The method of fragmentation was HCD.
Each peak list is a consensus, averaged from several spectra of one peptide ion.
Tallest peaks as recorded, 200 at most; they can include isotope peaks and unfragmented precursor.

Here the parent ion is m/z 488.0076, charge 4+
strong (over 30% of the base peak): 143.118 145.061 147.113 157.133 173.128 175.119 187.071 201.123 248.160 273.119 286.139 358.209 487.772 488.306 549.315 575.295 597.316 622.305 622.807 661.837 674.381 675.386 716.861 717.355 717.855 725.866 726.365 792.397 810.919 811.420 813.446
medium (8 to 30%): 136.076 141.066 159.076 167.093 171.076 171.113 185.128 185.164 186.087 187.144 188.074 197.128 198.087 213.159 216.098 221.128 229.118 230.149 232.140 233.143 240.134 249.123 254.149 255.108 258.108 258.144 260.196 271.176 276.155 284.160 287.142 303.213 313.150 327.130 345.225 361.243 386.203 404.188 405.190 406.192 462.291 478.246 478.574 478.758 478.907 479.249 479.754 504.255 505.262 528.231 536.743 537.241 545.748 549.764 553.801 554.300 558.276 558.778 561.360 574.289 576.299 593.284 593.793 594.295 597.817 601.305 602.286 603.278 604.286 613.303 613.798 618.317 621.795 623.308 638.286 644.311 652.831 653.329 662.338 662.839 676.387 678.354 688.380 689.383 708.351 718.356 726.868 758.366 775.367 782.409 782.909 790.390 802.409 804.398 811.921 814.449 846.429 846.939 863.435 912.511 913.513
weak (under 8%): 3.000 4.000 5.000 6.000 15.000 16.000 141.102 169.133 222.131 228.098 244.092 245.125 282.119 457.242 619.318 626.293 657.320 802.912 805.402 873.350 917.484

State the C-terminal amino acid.
Lysine, K.

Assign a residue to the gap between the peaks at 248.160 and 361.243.
The spacing comes out at 113.083. That corresponds to leucine or isoleucine (L/I), residue mass 113.084.

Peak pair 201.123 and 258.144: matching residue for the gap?
Observed difference: 57.021. Matching residue: glycine (G). Residue mass: 57.021.

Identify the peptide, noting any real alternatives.
ISGAGIQESH(cam)VHDVTITK
Confidence: 0.98

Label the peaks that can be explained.
y12-NH3++	717.355
y12++	725.866
y2	248.160
y14++	810.919
y12-NH3++ 13C	717.855
y12++ 13C	726.365
y14++ 13C	811.420
b2	201.123
a2	173.128
y11++	661.837
int(SGAG)	273.119
y1	147.113
y10++	597.316
y7	813.446
a5	358.209
y12-H2O++	716.861
y11++ 13C	662.338
int(SGA)	216.098
y5	561.360
y10++ 13C	597.817
y4	462.291
y15++	846.429
y12-NH3++ 13C2	718.356
b3	258.144
y13++	782.409
b5	386.203
y14++ 13C2	811.921
int(GAG)	186.087
y8	912.511
y9++	553.801
y12++ 13C2	726.868
y11-H2O++	652.831
a3	230.149
y3	361.243
y13++ 13C	782.909
y14-NH3++	802.409
y7 13C	814.449
b3-H2O	240.134
y11++ 13C2	662.839
y9++ 13C	554.300
y15++ 13C	846.939
int(SGA-H2O)	198.087
y8 13C	913.513
y11-H2O++ 13C	653.329
y14-NH3++ 13C	802.912

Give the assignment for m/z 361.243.
What appears at m/z 361.243 is y3, namely the last 3 residues (ITK), charge 1+.

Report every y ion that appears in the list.
y1, y2, y3, y4, y5, y7, y8, y9, y10, y11, y12, y13, y14 and y15.

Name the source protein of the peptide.
Inosine-5'-monophosphate dehydrogenase (guaB, P0ADG7), residues 462 to 479.